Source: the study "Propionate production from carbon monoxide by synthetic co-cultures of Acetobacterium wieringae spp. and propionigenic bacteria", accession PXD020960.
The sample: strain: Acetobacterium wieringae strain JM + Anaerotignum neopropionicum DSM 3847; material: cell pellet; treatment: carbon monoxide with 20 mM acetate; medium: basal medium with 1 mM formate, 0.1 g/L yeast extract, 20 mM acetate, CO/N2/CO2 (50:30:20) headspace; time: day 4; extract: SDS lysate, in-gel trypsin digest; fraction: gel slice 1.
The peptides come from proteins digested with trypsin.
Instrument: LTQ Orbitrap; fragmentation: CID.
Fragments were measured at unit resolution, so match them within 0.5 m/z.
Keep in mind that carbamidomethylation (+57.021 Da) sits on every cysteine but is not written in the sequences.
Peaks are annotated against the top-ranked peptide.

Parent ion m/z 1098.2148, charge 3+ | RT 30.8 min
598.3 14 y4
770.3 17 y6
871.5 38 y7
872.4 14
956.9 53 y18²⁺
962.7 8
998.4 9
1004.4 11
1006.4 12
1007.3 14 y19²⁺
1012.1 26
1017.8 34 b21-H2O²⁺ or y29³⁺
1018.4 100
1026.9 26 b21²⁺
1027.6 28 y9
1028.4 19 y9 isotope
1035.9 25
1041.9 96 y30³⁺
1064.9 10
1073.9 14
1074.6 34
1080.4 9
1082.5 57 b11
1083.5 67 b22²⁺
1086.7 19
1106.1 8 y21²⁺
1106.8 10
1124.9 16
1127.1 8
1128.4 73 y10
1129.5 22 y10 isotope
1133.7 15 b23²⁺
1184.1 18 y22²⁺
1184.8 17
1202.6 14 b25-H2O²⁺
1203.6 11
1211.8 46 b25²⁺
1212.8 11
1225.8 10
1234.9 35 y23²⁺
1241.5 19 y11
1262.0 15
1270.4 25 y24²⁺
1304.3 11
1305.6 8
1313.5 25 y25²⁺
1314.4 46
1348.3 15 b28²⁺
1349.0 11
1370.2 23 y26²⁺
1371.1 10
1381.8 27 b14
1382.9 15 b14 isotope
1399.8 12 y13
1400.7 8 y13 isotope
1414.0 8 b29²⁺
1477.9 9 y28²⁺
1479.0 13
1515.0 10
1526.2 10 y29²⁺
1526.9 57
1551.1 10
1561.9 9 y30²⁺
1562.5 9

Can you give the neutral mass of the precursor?
From (m/z − 1.00728) × 3 we get 3291.623 Da.

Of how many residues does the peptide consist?
It contains 32 residues.

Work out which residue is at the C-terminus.
R, that is, arginine.

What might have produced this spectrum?
AVAPTNLSATRPTTPANDDGTITGVTTAMEYR
Confidence in the match: 99%
Lower-ranked matches: nothing close

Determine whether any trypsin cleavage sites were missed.
The peptide contains none.

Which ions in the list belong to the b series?
b11, b14, b21, b22, b23, b25, b28 and b29.

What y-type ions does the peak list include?
y4, y6, y7, y9, y10, y11, y13, y18, y19, y21, y22, y23, y24, y25, y26, y28, y29 and y30.